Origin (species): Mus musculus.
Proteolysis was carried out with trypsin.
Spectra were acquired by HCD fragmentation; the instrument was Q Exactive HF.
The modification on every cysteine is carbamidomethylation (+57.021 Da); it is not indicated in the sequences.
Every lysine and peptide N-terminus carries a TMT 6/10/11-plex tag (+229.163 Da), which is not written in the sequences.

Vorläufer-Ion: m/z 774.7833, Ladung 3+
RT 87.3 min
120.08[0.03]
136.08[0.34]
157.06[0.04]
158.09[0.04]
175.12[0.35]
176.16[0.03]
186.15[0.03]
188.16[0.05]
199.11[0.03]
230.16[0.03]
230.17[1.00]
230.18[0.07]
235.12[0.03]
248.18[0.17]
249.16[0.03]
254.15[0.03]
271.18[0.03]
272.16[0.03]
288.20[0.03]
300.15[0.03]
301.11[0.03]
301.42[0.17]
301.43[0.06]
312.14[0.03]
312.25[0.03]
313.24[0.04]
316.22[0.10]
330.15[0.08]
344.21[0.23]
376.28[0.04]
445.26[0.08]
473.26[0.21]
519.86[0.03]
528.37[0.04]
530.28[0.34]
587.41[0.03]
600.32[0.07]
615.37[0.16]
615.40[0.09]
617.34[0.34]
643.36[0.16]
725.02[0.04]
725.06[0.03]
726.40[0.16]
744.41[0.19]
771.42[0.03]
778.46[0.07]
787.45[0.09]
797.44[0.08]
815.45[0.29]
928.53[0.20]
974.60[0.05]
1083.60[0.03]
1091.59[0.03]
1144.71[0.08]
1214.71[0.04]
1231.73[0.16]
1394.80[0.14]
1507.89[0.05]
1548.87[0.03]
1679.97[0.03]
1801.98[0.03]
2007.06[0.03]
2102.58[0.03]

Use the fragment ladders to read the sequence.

For precursor m/z 774.7833 and charge 3+: neutral mass 2321.328 Da.

The y ions, taken from the C-terminus, build up from water plus a proton (19.018):
y1 175.12: +156.10 = R
y2 288.20: +113.08 = L/I
y 617.34: +329.14 = a gap (residues unknown)
y 974.60: +357.26 = K(+229.16)
y 1144.71: +170.11 = a gap that could be A + V, or G + L/I
y 1231.73: +87.02 = S
y 1394.80: +163.07 = Y
y 1507.89: +113.09 = L/I
y 1679.97: +172.08 = a gap that could be A + T
Between the last y ion and the whole peptide (MH+): 642.37 = a gap (residues unknown)

From a start of one proton (1.007), the b ions read from the N-terminal end:
b1 344.21: +343.20 = N with the terminal +229.16
b2 473.26: +129.05 = E
b3 530.28: +57.02 = G
b4 643.36: +113.08 = L/I
b5 744.41: +101.05 = T
b6 815.45: +71.04 = A
b7 928.53: +113.08 = L/I
b8 1091.59: +163.06 = Y

So far the sequence reads NEGLTALYS[170.11 Da]K[329.14 Da]LR, with masses in place of the unread parts. Mass does not tell L from I, so L stands for either.

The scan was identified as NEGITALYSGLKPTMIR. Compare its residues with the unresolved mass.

The gap of 170.11 is GL, calculated 170.106.
The gap of 329.14 is PTM, calculated 329.141.
The whole peptide comes to 2321.318 Da, against 2321.328 measured.

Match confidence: 0.99
Ions assigned: 136.08 [immonium Y] | 158.09 [y1-NH3] | 175.12 [y1] | 199.11 [int PT] | 230.17 [tag ion] | 254.15 [int GIT-H2O] | 271.18 [y2-NH3] | 272.16 [int GIT] | 288.20 [y2] | 300.15 [int EGI] | 312.14 [int PTM-H2O] | 316.22 [a1] | 330.15 [int PTM] | 344.21 [b1] | 445.26 [a2] | 473.26 [b2] | 528.37 [int GLK] | 530.28 [b3] | 600.32 [y5-NH3] | 615.37 [a4] | 615.40 [int SGLK] | 617.34 [y5] | 643.36 [b4] | 726.40 [b5-H2O] | 744.41 [b5] | 787.45 [a6] | 797.44 [b6-H2O] | 815.45 [b6] | 928.53 [b7] | 974.60 [y6] | 1091.59 [b8] | 1144.71 [y8] | 1214.71 [y9-NH3] | 1231.73 [y9] | 1394.80 [y10] | 1507.89 [y11] | 1679.97 [y13]